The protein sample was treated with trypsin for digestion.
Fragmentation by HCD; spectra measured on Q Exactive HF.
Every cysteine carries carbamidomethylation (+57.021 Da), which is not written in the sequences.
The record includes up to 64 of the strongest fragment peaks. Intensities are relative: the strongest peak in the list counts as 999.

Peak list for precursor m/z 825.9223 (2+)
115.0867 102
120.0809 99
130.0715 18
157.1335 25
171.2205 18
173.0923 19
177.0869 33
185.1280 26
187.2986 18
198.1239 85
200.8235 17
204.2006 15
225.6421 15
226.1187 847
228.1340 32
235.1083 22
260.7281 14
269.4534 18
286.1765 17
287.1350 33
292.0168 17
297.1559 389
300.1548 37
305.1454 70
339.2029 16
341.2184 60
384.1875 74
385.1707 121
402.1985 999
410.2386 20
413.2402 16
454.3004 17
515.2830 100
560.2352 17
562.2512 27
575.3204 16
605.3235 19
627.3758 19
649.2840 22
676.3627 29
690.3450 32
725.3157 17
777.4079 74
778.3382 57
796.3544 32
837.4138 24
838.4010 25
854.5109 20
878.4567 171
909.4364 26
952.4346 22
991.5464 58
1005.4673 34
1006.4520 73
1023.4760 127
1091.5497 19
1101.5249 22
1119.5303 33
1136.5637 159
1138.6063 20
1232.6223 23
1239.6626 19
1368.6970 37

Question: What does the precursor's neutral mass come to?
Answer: The calculation (m/z − 1.00728) × 2 returns 1649.830 Da.

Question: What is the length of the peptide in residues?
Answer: Residue count: 15.

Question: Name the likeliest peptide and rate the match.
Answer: LADFDSFLNLLPQAS (confidence 99%)

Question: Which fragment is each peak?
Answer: {"120.0809": "imm(F)", "157.1335": "a2", "177.0869": "y2", "185.1280": "b2", "198.1239": "internal-PQ-CO", "226.1187": "internal-PQ", "228.1340": "internal-LN", "235.1083": "internal-SF", "287.1350": "y3-H2O", "297.1559": "internal-PQA", "300.1548": "b3", "305.1454": "y3", "339.2029": "internal-LPQ", "341.2184": "internal-LNL", "384.1875": "y4-H2O", "385.1707": "y4-NH3", "402.1985": "y4", "410.2386": "internal-LPQA", "454.3004": "internal-LNLL", "515.2830": "y5", "562.2512": "b5", "649.2840": "b6", "778.3382": "b7-H2O", "796.3544": "b7", "909.4364": "b8", "1005.4673": "b9-H2O", "1006.4520": "b9-NH3", "1023.4760": "b9", "1119.5303": "b10-NH3", "1136.5637": "b10", "1232.6223": "b11-NH3"}

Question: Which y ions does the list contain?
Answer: y2, y3, y4 and y5.

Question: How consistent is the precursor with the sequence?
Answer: A theoretical m/z of 825.9223 puts the error at 0.0 ppm.

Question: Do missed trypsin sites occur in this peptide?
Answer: No, none.

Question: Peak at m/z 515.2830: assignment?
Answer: That peak, m/z 515.2830, is y5: the last 5 residues (LPQAS), charge 1+.